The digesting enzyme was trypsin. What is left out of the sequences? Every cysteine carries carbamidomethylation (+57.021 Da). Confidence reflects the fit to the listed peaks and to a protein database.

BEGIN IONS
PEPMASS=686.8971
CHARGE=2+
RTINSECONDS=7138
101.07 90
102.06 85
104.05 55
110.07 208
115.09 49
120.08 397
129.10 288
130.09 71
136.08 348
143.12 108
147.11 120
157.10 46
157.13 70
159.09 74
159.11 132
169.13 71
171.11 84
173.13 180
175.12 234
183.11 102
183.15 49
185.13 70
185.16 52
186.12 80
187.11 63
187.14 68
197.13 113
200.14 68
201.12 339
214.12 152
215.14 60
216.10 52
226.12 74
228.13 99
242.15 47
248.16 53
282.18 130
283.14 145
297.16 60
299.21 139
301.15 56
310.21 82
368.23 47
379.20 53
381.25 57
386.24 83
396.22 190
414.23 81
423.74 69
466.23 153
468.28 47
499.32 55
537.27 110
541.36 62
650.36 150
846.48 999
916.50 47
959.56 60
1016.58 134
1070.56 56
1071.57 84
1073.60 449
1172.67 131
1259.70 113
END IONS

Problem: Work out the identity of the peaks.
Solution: 147.11: y1 +K, 248.16: y2 +T, 379.20: y3 +M, 466.23: y4 +S, 537.27: y5 +A, 650.36: y6 +L, 846.48: y8 +PV, 423.74: y8^2+, 959.56: y9 +L, 1016.58: y10 +G, 1073.60: y11 +G, 1172.67: y12 +V, 1259.70: y13 +S, 201.12: b2 +IS, 414.23: b5 +VGG, 129.10: y1-18, 130.09: y1-17, 183.11: b2-18, 282.18: b3-18, 396.22: b5-18, 173.13: a2, 386.24: a5, 143.12: int GL-28, 157.10: int VG, 157.13: int LA-28, 159.11: int SV-28, 169.13: int PV-28, 171.11: int GL, 185.13: int LA, 187.11: int SV, 197.13: int PV, 214.12: int VGG, 228.13: int GGL, 301.15: int SVGG, 310.21: int LPV, 381.25: int PVLA, 468.28: int PVLAS, 104.05: Imm-M

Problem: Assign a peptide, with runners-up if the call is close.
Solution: ISVGGLPVLASMTK 99%

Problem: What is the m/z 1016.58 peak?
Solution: The signal at m/z 1016.58 is annotated y10: the last 10 residues (GLPVLASMTK), charge 1+.

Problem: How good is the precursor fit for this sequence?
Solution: The expected m/z is 686.8971, making the error +0.1 ppm.

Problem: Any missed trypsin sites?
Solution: None present.

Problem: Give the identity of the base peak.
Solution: At m/z 846.48 the ion is y8, which denotes the last 8 residues (PVLASMTK), charge 1+.